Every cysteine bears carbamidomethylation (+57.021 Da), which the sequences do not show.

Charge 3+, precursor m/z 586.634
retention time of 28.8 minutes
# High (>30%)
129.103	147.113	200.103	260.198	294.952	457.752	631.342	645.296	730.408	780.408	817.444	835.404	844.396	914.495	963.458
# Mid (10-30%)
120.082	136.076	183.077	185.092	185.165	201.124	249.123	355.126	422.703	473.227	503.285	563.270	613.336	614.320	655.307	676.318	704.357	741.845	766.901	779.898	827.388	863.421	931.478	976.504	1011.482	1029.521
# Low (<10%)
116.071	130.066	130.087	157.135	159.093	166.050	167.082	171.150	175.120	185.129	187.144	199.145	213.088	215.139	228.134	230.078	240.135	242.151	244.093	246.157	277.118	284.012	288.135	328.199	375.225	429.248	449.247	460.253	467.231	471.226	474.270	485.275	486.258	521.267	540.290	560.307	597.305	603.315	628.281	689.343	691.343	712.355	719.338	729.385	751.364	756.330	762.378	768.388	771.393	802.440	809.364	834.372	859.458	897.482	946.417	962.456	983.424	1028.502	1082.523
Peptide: IGRTWN[Deamidated]DPSVQQDIK
Certainty: 95%
Modifications: deamidation on N6
Calculated monoisotopic mass: 1756.8744 Da
Intensity explained: 42%
Bonds covered: 9 of 14
Neutral mass: 1756.880 Da
Stretches of unproven order: I1-N6
Assigned peaks: 147.113 = y1 | 260.198 = y2 | 375.225 = y3 | 503.285 = y4 | 631.342 = y5 | 730.408 = y6 | 817.444 = y7 | 914.495 = y8 | 457.752 = y8++ | 1029.521 = y9 | 844.396 = b7 | 422.703 = b7++ | 471.226 = b8++ | 129.103 = y1-H2O | 130.087 = y1-NH3 | 485.275 = y4-H2O | 486.258 = y4-NH3 | 613.336 = y5-H2O | 614.320 = y5-NH3 | 655.307 = int PSVQQD | 159.093 = imm. W

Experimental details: The sample was taken from Homo sapiens. The fragments were produced by HCD.